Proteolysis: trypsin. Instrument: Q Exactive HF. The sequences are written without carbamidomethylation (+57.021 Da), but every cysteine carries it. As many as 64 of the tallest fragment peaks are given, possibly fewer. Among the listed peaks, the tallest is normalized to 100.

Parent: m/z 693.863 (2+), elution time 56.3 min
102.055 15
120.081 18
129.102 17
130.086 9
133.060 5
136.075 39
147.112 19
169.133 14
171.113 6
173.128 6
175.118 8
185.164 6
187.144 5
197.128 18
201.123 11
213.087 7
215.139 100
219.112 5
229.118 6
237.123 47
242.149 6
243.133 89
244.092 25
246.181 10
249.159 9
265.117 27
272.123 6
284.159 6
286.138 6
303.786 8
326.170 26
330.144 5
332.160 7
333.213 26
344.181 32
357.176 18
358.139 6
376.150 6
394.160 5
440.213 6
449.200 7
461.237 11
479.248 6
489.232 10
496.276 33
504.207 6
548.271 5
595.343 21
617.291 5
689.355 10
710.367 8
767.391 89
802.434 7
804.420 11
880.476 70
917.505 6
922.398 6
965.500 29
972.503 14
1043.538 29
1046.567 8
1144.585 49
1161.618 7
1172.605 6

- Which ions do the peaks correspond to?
  * 147.112 = y1
* 246.181 = y2
* 333.213 = y3
* 496.276 = y4
* 595.343 = y5
* 710.367 = y6
* 767.391 = y7
* 880.476 = y8
* 1043.538 = y9
* 1144.585 = y10
* 243.133 = b2
* 344.181 = b3
* 129.102 = y1-H2O
* 130.086 = y1-NH3
* 479.248 = y4-NH3
* 326.170 = b3-H2O
* 489.232 = b4-H2O
* 215.139 = a2
* 171.113 = int(LG)
* 237.123 = int(TY-CO)
* 265.117 = int(TY)
* 272.123 = int(GDV)
* 286.138 = int(LGD)
* 376.150 = int(ETY-H2O)
* 394.160 = int(ETY)
* 449.200 = int(YLGD)
* 102.055 = imm E
* 136.075 = imm Y

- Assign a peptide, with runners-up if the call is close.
  1. LETYLGDVYSVK | 99%